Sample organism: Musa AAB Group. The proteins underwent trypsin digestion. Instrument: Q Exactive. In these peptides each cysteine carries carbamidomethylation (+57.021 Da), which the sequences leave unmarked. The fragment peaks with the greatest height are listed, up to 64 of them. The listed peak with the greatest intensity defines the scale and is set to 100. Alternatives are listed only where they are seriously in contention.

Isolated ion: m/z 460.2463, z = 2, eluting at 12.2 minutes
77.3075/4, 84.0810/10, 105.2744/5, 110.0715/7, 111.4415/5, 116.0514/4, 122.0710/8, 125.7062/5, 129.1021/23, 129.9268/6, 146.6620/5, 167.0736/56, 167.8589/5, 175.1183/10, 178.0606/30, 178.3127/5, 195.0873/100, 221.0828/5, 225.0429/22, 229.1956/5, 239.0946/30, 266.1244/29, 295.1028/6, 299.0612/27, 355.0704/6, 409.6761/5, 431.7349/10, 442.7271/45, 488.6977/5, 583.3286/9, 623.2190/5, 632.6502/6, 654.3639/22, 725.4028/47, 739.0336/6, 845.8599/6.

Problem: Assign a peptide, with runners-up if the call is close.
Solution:
  GHAASAHLR	99%

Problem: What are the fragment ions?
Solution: 175.12 -> y1, 583.33 -> y5, 654.36 -> y6, 725.40 -> y7, 431.73 -> y8(2+), 195.09 -> b2, 266.12 -> b3, 110.07 -> imm(H)

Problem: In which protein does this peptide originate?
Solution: (wild Malaysian banana) hypothetical protein (GSMUA_205940.1, A0A804I7V8, Musa acuminata), residues 51 to 59 (not unique: other genes encoding it, 1).

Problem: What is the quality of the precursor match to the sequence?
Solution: Computed m/z 460.2465, giving -0.4 ppm error.

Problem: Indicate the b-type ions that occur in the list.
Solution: b2 and b3.